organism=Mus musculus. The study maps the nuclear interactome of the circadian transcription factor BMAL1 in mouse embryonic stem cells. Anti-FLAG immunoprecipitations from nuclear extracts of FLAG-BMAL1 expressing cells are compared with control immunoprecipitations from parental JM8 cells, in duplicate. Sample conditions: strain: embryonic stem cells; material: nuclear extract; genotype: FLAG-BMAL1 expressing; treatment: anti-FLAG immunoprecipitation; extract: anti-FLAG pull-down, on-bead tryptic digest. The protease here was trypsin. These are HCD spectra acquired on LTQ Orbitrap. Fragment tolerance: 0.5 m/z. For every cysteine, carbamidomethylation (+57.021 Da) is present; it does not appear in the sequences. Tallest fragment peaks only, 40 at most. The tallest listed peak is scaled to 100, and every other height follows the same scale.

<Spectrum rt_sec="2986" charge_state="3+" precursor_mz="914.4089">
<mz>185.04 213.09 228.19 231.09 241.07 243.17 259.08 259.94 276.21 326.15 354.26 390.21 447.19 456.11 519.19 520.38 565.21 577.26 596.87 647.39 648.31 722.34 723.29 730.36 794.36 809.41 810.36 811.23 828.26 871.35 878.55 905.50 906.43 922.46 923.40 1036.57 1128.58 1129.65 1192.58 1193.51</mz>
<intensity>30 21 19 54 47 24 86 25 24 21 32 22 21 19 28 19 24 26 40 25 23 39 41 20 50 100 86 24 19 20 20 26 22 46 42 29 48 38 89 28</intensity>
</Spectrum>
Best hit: EELNGSFLN[Deamidated]QTEADPSVDM[Oxidation]KEQSR
Confidence: about even
Other contenders: EELN[Deamidated]GSFLNQTEADPSVDM[Oxidation]KEQSR - less likely; EELNGSFLNQ[Deamidated]TEADPSVDM[Oxidation]KEQSR - less likely
Too few site-determining ions to place the modification firmly.
Neutral mass: 2740.205 Da
Matched peaks under the best match:
ion	m/z
y3	390.21
y4	519.19
y5	647.39
y6	794.36
y10	1192.58
y10 2+	596.87
y20 2+	1128.58
y23 3+	871.35
b2	259.08
b2-H2O	241.07
a2	231.09
y10 13C	1193.51